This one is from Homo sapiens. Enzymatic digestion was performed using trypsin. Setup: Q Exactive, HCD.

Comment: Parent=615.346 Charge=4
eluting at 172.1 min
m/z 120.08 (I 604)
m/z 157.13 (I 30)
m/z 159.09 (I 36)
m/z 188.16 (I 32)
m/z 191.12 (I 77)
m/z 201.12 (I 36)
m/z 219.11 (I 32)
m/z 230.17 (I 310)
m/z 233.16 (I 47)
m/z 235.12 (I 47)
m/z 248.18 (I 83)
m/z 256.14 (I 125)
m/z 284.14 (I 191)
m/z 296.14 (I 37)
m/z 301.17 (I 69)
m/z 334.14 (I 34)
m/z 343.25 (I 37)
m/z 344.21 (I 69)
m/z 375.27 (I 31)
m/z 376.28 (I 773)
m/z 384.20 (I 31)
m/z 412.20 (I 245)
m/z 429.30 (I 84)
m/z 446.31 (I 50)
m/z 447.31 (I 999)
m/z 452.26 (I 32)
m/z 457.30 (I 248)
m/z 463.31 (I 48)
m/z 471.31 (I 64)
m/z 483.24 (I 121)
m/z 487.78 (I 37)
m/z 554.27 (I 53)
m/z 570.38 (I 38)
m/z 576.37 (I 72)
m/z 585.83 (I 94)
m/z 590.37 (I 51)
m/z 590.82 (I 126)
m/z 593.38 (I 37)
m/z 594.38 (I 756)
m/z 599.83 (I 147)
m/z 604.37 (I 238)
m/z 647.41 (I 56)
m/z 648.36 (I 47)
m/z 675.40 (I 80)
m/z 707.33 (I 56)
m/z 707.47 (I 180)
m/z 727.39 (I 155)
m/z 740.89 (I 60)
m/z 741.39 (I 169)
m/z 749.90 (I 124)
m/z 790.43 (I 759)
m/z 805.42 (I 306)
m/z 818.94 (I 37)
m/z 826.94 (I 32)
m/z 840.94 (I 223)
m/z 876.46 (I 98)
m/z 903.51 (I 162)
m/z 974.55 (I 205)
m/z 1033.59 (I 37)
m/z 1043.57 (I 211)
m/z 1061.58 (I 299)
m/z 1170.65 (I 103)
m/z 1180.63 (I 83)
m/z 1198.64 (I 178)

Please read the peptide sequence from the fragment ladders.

From precursor m/z 615.346 and charge 4+, the neutral mass comes to 2457.355 Da.

y series | from C-terminus | start H2O + H+ (19.018):
y1 376.28: +357.26 = K(+229.16)
y2 447.31: +71.03 = A
y3 594.38: +147.07 = F
y4 707.47: +113.09 = L/I
Going from the last y ion to the whole peptide (MH+): 1750.89 = a gap, not read here

Beginning at a proton (1.007), read the b ions from the N-terminus:
b(n) 344.21: +343.20 = perhaps N, or G + G, after taking off the terminal +229.16
b(n) 457.30: +113.09 = L/I
b(n) 604.37: +147.07 = F
b(n) 675.40: +71.03 = A
b(n) 790.43: +115.03 = D
b(n) 903.51: +113.08 = L/I
b(n) 974.55: +71.04 = A
b(n) 1061.58: +87.03 = S
b(n) 1198.64: +137.06 = H

The complement of y 707.47 lies 553.26 from b 1198.64: a gap, not read here

These steps get as far as (343.20 Da)LFADLASH(553.26 Da)LFAK[+229.1629], leaving the gaps open. Read L as L or I.

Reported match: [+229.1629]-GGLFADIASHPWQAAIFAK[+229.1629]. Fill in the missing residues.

343.20 = [+229.1629]-GG (calculated 343.206)
553.26 = PWQAA (calculated 553.265)
Peptide mass: 2457.357 Da (calculated).

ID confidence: 0.99
Peak labels: y1 = 376.28, y2 = 447.31, y3 = 594.38, y4 = 707.47, b2 = 344.21, b3 = 457.30, b4 = 604.37, b5 = 675.40, b6 = 790.43, b7 = 903.51, b8 = 974.55, b9 = 1061.58, b10 = 1198.64, b10++ = 599.83, b11++ = 648.36, b12++ = 741.39, b13++ = 805.42, b14++ = 840.94, b15++ = 876.46, y3-H2O = 576.37, b9-H2O = 1043.57, b10-H2O = 1180.63, b10-H2O++ = 590.82, a3 = 429.30, a5 = 647.41, a9 = 1033.59, a10 = 1170.65, FA-CO internal = 191.12, FA internal = 219.11, HP internal = 235.12, PW-CO internal = 256.14, PW internal = 284.14, ASH internal = 296.14, FAD internal = 334.14, PWQ internal = 412.20, PWQA internal = 483.24, PWQAA internal = 554.27, imm(F) = 120.08, imm(W) = 159.09, whole tag = 230.17